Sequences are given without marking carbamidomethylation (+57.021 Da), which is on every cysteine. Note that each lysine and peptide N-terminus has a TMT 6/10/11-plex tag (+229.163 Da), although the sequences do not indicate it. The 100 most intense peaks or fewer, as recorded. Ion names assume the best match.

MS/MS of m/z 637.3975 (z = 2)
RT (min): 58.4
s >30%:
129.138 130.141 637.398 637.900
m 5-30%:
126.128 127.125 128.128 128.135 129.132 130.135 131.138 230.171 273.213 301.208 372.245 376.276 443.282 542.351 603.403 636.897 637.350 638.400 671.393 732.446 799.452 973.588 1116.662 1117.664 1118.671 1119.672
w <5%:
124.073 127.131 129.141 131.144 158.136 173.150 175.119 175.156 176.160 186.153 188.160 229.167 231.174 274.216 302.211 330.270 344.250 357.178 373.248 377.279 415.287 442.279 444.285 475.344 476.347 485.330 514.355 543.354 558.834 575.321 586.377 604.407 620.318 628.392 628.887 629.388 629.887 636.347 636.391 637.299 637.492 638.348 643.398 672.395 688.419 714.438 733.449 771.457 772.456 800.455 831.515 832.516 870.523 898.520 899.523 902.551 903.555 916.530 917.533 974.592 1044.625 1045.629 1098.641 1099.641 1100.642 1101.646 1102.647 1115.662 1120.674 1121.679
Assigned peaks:
y1 +K: 376.276
y2 +V: 475.344
y3 +Q: 603.403
y4 +E: 732.446
y5 +V: 831.515
y6 +A: 902.551
y7 +A: 973.588
b1 +A: 301.208
b2 +A: 372.245
b3 +A: 443.282
b4 +V: 542.351
b5 +E: 671.393
b6 +Q: 799.452
b7 +V: 898.520
y3-17: 586.377
y4-18: 714.438
a1: 273.213
a2: 344.250
a3: 415.287
a4: 514.355
a5: 643.398
a6: 771.457
a7: 870.523
prec-18(2+): 628.392
prec-17(2+): 628.887
prec(2+): 637.398
int VEQ: 357.178
whole tag: 230.171
reporter ion: 126.128
reporter ion: 127.125
reporter ion: 127.131
reporter ion: 128.128
reporter ion: 128.135
reporter ion: 129.132
reporter ion: 129.138
reporter ion: 129.141
reporter ion: 130.135
reporter ion: 130.141
reporter ion: 131.138
reporter ion: 131.144
whole tag+i: 231.174
a1+i: 274.216
b1+i: 302.211
b2+i: 373.248
y1+i: 377.279
b3+i: 444.285
y2+i: 476.347
b4+i: 543.354
y3+i: 604.407
prec-17(2+)+i: 629.388
prec-17(2+)+2i: 629.887
prec(2+)+i: 637.900
prec(2+)+2i: 638.400
b5+i: 672.395
y4+i: 733.449
a6+i: 772.456
b6+i: 800.455
y5+i: 832.516
b7+i: 899.523
y6+i: 903.555
y7+i: 974.592
Best hit: AAAVEQVK, probability 99%
Mods: only the fixed ones; Molecular formula: C51[13C]8H102N12[15N]2O16; Precursor error: -0.2 ppm; Backbone bonds with an ion: 7 of 7; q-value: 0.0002; From protein: Signal recognition particle receptor FtsY (ftsY, Q31KB7); Organism: Synechococcus elongatus; Stretches of unproven order: none

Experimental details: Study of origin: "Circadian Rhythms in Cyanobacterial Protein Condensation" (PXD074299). The origin of the sample is Synechococcus elongatus PCC 7942 = FACHB-805. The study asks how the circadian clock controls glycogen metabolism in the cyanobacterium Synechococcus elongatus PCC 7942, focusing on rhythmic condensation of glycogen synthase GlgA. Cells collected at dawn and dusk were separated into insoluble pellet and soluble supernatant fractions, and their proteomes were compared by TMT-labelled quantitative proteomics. Pellet and supernatant proteins chloroform-methanol extracted, trypsin digested, TMT labelled and fractionated; nano C18 Reprosil column, 180 min ACN gradient, Orbitrap Fusion Lumos DDA top20 HCD. Experimental condition: strain: PCC 7942; time: dusk; extract: insoluble pellet fraction. The proteins had been digested by trypsin. Instrument: Orbitrap Fusion Lumos (fragmentation by HCD).